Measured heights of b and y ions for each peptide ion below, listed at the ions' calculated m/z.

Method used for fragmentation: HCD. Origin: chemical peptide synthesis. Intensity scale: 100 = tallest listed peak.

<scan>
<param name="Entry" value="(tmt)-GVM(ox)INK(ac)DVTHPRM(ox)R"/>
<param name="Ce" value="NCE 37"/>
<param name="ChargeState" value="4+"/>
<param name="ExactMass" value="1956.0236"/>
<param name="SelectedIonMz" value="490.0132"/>
<mass>175.1190 287.1917 288.1577 356.6872 386.2601 407.2111 456.7452 465.7676 514.2587 533.2955 572.8153 575.3082 599.3115 646.3796 656.3329 712.8750 760.4225</mass>
<height>9 9 2 3 100 7 19 3 19 53 4 3 12 6 8 1 3</height>
<label>"y1" "b1" "y4++" "y5++" "b2" "y6++" "y7++" "b6++" "y8++" "b3" "b8++" "y4" "y9++" "b4" "y10++" "y11++" "b5"</label>
</scan>

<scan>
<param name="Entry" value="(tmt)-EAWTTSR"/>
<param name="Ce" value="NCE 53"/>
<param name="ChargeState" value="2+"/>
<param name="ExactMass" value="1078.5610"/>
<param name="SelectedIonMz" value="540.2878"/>
<mass>175.1190 262.1510 359.2128 363.1987 430.2499 464.2463 616.3292 650.3256 717.3769 721.3628</mass>
<height>74 17 100 8 79 4 12 2 2 4</height>
<label>"y1" "y2" "b1" "y3" "b2" "y4" "b3" "y5" "b4" "y6"</label>
</scan>

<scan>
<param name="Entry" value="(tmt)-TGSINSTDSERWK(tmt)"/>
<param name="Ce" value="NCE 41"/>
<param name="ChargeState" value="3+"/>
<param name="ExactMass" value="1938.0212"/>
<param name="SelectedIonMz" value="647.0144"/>
<mass>331.2179 359.7317 376.2757 388.2393 424.2530 467.7690 475.2714 562.3550 588.3555 676.3438 689.3440 702.3984 732.8859 776.4019 789.4304 804.9126 934.5308 1005.5050 1049.5577 1221.5796</mass>
<height>24 28 92 16 4 100 60 70 40 5 9 40 6 12 13 11 12 29 4 4</height>
<label>"b1" "y3++" "y1" "b2" "y4++" "y5++" "b3" "y2" "b4" "y9++" "b11++" "b5" "y10++" "y11++" "b6" "y12++" "y5" "b8" "y6" "b10"</label>
</scan>

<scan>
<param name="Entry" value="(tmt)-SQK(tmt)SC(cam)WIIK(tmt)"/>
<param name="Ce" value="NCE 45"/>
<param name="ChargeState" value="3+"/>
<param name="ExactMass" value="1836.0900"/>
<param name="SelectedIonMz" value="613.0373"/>
<mass>317.2022 376.2757 401.7630 445.2608 489.3598 525.2943 602.4438 618.3340 674.8760 731.4180 760.9548 788.5232 802.5187 948.5538 1035.5858 1049.5814 1235.6606</mass>
<height>33 100 8 29 64 54 29 22 7 5 4 12 4 7 13 18 7</height>
<label>"b1" "y1" "b3++" "b2" "y2" "b5++" "y3" "b6++" "b7++" "b8++" "y8++" "y4" "b3" "y5" "y6" "b5" "b6"</label>
</scan>

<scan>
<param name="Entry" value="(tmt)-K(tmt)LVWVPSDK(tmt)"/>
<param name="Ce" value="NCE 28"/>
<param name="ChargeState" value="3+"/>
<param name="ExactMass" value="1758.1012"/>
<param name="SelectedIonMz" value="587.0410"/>
<mass>294.2177 338.1974 350.7597 376.2757 387.7316 400.2939 491.3027 493.3336 542.8678 578.3347 675.3875 692.4236 774.4559 799.5806 960.5352 985.6599 1084.7283</mass>
<height>2 29 7 10 3 34 2 48 100 5 39 4 3 1 3 2 3</height>
<label>"b1++" "y4++" "b2++" "y1" "y5++" "b3++" "y2" "b4++" "b5++" "y3" "y4" "b8++" "y5" "b3" "y6" "b4" "b5"</label>
</scan>

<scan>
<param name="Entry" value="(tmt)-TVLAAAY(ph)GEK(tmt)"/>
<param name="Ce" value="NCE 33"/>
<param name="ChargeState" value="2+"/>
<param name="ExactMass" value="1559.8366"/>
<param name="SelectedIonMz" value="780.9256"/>
<mass>331.2179 376.2757 430.2863 438.7069 474.2255 505.3183 509.7440 543.3704 562.3398 614.4075 685.4446 756.4817 805.3694 876.4066 947.4437 999.5114 1018.4808 1056.5328 1131.5648 1185.5754 1230.6333</mass>
<height>71 69 100 1 2 8 1 83 28 70 41 22 17 27 35 7 31 2 21 9 12</height>
<label>"b1" "y1" "b2" "y5++" "y6++" "y2" "y7++" "b3" "y3" "b4" "b5" "b6" "y4" "y5" "y6" "b7" "y7" "b8" "y8" "b9" "y9"</label>
</scan>

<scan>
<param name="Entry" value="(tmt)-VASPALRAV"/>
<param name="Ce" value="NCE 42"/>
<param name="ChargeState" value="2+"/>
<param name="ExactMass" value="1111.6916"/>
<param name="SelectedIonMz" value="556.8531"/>
<mass>118.0863 189.1234 313.7029 329.2386 345.2245 400.2757 458.3085 462.7950 487.3078 498.3136 529.3456 584.3605 626.3984 655.3976 713.4304 768.4817 784.4676 924.5828</mass>
<height>8 11 1 45 8 33 6 32 72 3 3 3 24 100 19 22 55 2</height>
<label>"y1" "y2" "y6++" "b1" "y3" "b2" "y4" "b7++" "b3" "b8++" "y5" "b4" "y6" "b5" "y7" "b6" "y8" "b7"</label>
</scan>

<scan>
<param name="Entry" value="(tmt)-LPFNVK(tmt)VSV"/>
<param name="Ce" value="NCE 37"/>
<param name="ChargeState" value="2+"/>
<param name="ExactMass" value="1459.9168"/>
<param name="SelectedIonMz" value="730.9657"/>
<mass>343.2543 440.3070 559.8422 579.3760 587.3754 628.9102 661.4446 672.4262 701.4184 760.5130 800.4868 874.5559 1021.6243 1118.6771</mass>
<height>100 2 4 19 4 11 20 7 9 6 6 9 5 57</height>
<label>"b1" "b2" "y8++" "b6++" "b3" "b7++" "y4" "b8++" "b4" "y5" "b5" "y6" "y7" "y8"</label>
</scan>

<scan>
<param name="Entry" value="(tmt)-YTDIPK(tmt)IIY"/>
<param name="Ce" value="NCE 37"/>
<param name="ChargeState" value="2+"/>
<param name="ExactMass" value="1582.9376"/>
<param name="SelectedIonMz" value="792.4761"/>
<mass>393.2336 494.2812 588.8551 609.3082 645.3971 701.9391 722.3922 765.5072 819.4450 862.5599 975.6440 1090.6710 1176.7029 1191.7186</mass>
<height>16 6 45 100 40 22 37 3 2 59 23 5 1 10</height>
<label>"b1" "b2" "b6++" "b3" "b7++" "b8++" "b4" "y4" "b5" "y5" "y6" "y7" "b6" "y8"</label>
</scan>

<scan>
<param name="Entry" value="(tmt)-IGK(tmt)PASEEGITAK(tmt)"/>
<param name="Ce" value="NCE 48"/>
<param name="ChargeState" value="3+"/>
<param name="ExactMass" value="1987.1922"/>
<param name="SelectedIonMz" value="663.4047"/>
<mass>343.2543 376.2757 379.2704 400.2757 427.7968 447.3128 463.3154 506.8314 548.3605 571.3527 635.8740 661.4446 664.3847 718.4661 720.9268 757.5336 847.5087 976.5513 1063.5833 1231.6731 1327.7622</mass>
<height>67 100 35 53 4 70 15 13 94 19 33 11 43 29 4 22 9 4 8 13 5</height>
<label>"b1" "y1" "b3++" "b2" "b4++" "y2" "b5++" "b6++" "y3" "b7++" "b8++" "y4" "b9++" "y5" "b10++" "b3" "y6" "y7" "y8" "y10" "b9"</label>
</scan>

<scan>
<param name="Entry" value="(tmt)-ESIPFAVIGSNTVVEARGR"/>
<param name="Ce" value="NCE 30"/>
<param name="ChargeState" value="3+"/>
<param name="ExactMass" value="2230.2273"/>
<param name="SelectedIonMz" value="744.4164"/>
<mass>175.1190 230.1430 232.1404 359.2128 446.2448 559.3289 573.3047 629.8467 687.3896 803.4501 836.9601 874.4872 937.0181 973.5556 1001.5486 1086.6396 1088.5807 1145.6022 1258.6863</mass>
<height>17 83 17 33 33 100 17 17 17 33 83 100 33 83 33 17 17 50 17</height>
<label>"y1" "y4++" "y2" "b1" "b2" "b3" "y11++" "y12++" "y6" "b5" "y16++" "b6" "y18++" "b7" "y9" "b8" "y10" "y11" "y12"</label>
</scan>

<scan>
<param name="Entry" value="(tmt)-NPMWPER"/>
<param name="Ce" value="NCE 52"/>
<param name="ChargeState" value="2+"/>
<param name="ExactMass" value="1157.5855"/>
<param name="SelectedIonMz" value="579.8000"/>
<mass>175.1190 304.1616 344.2131 401.2143 441.2659 572.3064 587.2936 718.3341 815.3868</mass>
<height>65 3 100 16 34 21 5 2 5</height>
<label>"y1" "y2" "b1" "y3" "b2" "b3" "y4" "y5" "y6"</label>
</scan>